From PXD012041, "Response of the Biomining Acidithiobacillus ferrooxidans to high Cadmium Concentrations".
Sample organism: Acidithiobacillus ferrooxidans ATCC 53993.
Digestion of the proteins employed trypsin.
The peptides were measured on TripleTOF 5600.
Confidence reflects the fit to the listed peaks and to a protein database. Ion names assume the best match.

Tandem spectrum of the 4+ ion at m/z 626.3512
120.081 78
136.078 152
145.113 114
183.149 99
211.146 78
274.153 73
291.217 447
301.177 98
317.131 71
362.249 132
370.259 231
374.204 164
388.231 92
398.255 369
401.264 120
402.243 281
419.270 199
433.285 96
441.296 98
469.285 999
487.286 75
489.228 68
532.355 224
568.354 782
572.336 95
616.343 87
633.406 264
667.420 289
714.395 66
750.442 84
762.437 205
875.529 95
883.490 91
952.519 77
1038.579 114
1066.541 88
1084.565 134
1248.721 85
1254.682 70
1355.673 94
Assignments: 291.217 (y1); 419.270 (y2); 532.355 (y3); 633.406 (y4); 762.437 (y5); 875.529 (y6); 1038.579 (y7); 1248.721 (y9); 398.255 (b3); 469.285 (b4); 568.354 (b5); 667.420 (b6); 883.490 (b8); 1084.565 (b10); 1254.682 (b12); 402.243 (y2-NH3); 616.343 (y9-NH3(2+)); 952.519 (b9-H2O); 1066.541 (b10-H2O); 370.259 (a3); 374.204 (int PLY); 487.286 (int PLYL); 136.078 (imm Y)
Assignment: (+144.10)-GPVAVVTDSNVAPLYLETLQK(+144.10) (very strong, 99%)
Molecular formula: C108[13C]6H188N26[15N]2O34
Theoretical neutral mass: 2501.3985 Da
Matched intensity: 78%
Cleavages seen: 14 of 20
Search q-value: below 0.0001
Taxon: Acidithiobacillus ferrooxidans
Order not shown by the fragments: G1-V3, T7-D8, S9-N10, V11-A12, P13-L14